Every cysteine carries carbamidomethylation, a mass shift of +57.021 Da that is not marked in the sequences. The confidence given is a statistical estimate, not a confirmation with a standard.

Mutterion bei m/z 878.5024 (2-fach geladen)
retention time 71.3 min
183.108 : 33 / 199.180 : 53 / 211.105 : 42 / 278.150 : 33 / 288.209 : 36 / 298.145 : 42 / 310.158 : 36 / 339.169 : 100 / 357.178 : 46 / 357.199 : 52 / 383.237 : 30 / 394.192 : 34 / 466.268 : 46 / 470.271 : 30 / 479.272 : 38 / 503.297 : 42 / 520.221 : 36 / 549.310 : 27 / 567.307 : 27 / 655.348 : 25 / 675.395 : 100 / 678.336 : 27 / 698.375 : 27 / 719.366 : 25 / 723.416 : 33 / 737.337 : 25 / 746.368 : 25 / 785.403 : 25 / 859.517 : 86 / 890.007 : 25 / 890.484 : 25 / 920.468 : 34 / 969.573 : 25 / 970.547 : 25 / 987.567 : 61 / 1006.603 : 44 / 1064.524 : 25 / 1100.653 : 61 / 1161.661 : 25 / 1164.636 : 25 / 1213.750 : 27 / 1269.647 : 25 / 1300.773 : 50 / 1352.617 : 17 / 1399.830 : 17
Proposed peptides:
1. EVQVSLLQALGQLVMK (0.99)
Modifications: none | Chemical formula: C78H138N20O23S | Calculated monoisotopic mass: 1754.9964 Da | Bond coverage: 8 of 15 | Protein match: Nesprin-3 (Syne3, Q4FZC9) | Protein positions: 700-715 | Organism: Mus musculus | Precursor neutral mass: 1754.990 Da | Order not fixed by the main ion series: E1-Q3, A9-L10, G11-V14, M15-K16
What each peak is: 675.395 = y6, 339.169 = b3-H2O, 859.517 = y8, 1100.653 = y10, 987.567 = y9, 1300.773 = y12, 357.178 = b3, 211.105 = b2-H2O, 278.150 = y2, 1213.750 = y11, 970.547 = y9-NH3, 1399.830 = y13

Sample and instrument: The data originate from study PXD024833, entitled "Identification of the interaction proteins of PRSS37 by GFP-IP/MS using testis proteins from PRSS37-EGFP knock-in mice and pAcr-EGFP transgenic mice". The biological source of the sample is Mus musculus. Experimental condition: material: testis; genotype: PRSS37-EGFP knock-in heterozygous; extract: anti-GFP immunoprecipitation. The digest was prepared with trypsin. The peptides were measured on TripleTOF 5600.